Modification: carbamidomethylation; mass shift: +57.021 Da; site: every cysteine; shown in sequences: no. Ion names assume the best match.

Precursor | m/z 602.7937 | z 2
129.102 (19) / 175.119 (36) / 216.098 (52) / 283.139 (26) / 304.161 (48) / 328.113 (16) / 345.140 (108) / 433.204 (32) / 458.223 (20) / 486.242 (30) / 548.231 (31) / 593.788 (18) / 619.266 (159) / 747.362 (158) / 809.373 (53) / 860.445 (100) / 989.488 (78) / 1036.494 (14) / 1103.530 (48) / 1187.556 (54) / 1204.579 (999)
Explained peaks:
y1+	175.119
y2+	304.161
y3+	433.204
y4+	548.231
y5+	619.266
y6+	747.362
y7+	860.445
y8+	989.488
y9+	1103.530
b2+	216.098
b3+	345.140
b4+	458.223
y8-H2O++	486.242
b3-NH3+	328.113
precursor-H2O++	593.788
precursor+	1204.579
ID: TNELKADEER
Confidence: 0.99
Modified residues: none
Chemical formula: C48H81N15O21
Theoretical neutral mass: 1203.5731 Da
Precursor mass error: -0.2 ppm
Share of listed intensity explained: 92%
Cleavages seen: 9 of 9
Observed mass: 1203.573 Da
Residues the ladder does not order: none

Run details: Proteins were digested with trypsin. The instrument used was Orbitrap Fusion Lumos. Fragments with a clear isotope pattern were recalculated as singly charged ions.